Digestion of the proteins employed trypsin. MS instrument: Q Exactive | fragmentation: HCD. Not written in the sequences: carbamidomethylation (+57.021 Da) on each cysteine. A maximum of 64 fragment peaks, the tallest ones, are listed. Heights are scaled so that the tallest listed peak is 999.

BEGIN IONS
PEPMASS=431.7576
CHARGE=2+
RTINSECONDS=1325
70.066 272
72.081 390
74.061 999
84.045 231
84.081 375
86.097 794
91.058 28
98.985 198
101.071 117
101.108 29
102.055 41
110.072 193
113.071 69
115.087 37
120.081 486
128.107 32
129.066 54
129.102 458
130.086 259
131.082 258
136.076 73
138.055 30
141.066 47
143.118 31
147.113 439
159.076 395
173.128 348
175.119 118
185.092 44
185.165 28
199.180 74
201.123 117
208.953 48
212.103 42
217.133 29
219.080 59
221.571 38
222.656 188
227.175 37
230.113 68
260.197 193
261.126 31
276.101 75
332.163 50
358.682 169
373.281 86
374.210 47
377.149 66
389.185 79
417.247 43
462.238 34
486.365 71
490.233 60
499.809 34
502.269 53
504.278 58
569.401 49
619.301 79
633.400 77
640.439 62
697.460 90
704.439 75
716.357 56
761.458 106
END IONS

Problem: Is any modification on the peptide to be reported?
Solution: Yes, namely oxidation on M4.

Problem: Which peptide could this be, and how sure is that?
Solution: TGAM[Oxidation]IILK
Posterior probability: 99%

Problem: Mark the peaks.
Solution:
m/z 74.061: a1
m/z 86.097: immonium L/I
m/z 129.102: y1-H2O
m/z 147.113: y1
m/z 159.076: b2
m/z 84.081: immonium K-NH3
m/z 130.086: y1-NH3
m/z 131.082: a2
m/z 260.197: y2
m/z 101.071: internal GA-CO
m/z 761.458: y7
m/z 697.460: y7-CH4SO
m/z 373.281: y3
m/z 389.185: internal GAM[Oxidation]I
m/z 633.400: y5
m/z 704.439: y6
m/z 276.101: internal GAM[Oxidation]
m/z 199.180: internal II-CO
m/z 486.365: y4
m/z 230.113: b3
m/z 377.149: b4
m/z 640.439: y6-CH4SO
m/z 490.233: b5
m/z 219.080: internal AM[Oxidation]
m/z 129.066: internal GA
m/z 332.163: internal AM[Oxidation]I
m/z 569.401: y5-CH4SO
m/z 374.210: internal M[Oxidation]II
m/z 141.066: b2-H2O
m/z 212.103: b3-H2O
m/z 227.175: internal II
m/z 462.238: a5
m/z 261.126: internal M[Oxidation]I
m/z 101.108: immonium K

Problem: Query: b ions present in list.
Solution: b2, b3, b4 and b5.

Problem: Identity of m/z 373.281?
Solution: m/z 373.281 is y3: the last 3 residues (ILK), charge 1+.